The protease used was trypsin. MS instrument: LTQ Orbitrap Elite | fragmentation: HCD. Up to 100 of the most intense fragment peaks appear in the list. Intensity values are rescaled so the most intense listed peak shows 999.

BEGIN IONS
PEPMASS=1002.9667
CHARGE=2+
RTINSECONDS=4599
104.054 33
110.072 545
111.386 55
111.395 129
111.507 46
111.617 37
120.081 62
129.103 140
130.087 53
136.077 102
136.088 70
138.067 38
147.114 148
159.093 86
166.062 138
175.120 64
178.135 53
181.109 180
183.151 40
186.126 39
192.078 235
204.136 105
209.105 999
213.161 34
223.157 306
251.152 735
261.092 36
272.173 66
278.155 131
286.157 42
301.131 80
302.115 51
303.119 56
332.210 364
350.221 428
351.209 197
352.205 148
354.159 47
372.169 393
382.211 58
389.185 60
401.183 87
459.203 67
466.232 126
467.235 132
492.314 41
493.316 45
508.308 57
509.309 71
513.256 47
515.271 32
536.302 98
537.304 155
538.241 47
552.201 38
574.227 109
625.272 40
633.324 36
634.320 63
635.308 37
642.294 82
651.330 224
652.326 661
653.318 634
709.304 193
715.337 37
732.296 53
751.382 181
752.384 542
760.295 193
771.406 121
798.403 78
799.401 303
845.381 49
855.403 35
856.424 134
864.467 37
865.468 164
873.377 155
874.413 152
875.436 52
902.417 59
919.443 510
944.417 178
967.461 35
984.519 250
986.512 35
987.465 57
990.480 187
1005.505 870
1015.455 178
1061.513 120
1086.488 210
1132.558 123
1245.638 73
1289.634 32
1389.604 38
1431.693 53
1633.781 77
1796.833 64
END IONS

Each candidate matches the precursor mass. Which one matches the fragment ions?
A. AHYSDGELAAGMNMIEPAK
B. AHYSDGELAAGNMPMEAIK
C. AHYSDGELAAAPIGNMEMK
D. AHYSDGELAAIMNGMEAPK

Candidate C: AHYSDGELAAAPIGNMEMK. Totals of matched b and y ions: 17 for A, 17 for B, 22 for C and 17 for D.

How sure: near certain
Identified fragments:
147.114 → y1
278.155 → y2
538.241 → y4
709.304 → y6
919.443 → y8
990.480 → y9
1061.513 → y10
1132.558 → y11
1245.638 → y12
1431.693 → y14
1633.781 → y16
1796.833 → y17
967.461 → y18^2
209.105 → b2
372.169 → b3
459.203 → b4
574.227 → b5
760.295 → b7
873.377 → b8
944.417 → b9
1015.455 → b10
1086.488 → b11
129.103 → y1-18
130.087 → y1-17
389.185 → y3-18
902.417 → y8-17
354.159 → b3-18
181.109 → a2
732.296 → a7
845.381 → a8
987.465 → a10
382.211 → internal PIGN
513.256 → internal PIGNM
642.294 → internal PIGNME
104.054 → immonium M
110.072 → immonium H
136.077 → immonium Y